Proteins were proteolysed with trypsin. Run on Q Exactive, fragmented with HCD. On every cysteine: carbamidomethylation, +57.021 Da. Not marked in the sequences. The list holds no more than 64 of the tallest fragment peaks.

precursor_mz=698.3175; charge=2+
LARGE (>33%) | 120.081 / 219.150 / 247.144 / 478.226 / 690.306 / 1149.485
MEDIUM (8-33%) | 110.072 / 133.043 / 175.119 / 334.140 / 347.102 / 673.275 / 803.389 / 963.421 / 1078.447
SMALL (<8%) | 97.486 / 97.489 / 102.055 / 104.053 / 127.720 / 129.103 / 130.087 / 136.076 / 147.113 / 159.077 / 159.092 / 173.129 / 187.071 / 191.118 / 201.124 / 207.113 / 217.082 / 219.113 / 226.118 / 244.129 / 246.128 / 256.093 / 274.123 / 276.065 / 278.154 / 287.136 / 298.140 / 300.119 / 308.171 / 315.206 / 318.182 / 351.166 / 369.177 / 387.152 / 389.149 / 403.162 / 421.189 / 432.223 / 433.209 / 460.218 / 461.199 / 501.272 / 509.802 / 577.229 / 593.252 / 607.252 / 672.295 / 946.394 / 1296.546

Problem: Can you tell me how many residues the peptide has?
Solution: A total of 12 residues.

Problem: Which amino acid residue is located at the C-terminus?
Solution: Arginine, symbol R.

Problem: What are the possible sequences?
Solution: VFADCLPDSSER, probability 0.99

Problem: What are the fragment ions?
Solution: 102.06 is immonium E | 120.08 is immonium F | 133.04 is immonium C(cam) | 159.08 is int(AD-28) | 175.12 is y1 | 187.07 is int(AD) | 191.12 is int(FA-28) | 217.08 is int(SE) | 219.11 is int(FA) | 219.15 is a2 | 246.13 is int(CL-28) | 247.14 is b2 | 274.12 is int(CL) | 276.07 is int(DC) | 287.14 is y2-17 | 300.12 is int(PDS) | 318.18 is b3 | 334.14 is int(FAD) | 347.10 is int(ADC) | 387.15 is int(PDSS) | 389.15 is int(DCL) | 433.21 is b4 | 460.22 is y4-18 | 461.20 is y4-17 | 478.23 is y4 | 593.25 is y5 | 672.30 is y6-18 | 673.28 is y6-17 | 690.31 is y6 | 946.39 is y8-17 | 963.42 is y8 | 1078.45 is y9 | 1149.49 is y10 | 1296.55 is y11

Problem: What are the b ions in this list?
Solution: b2, b3 and b4.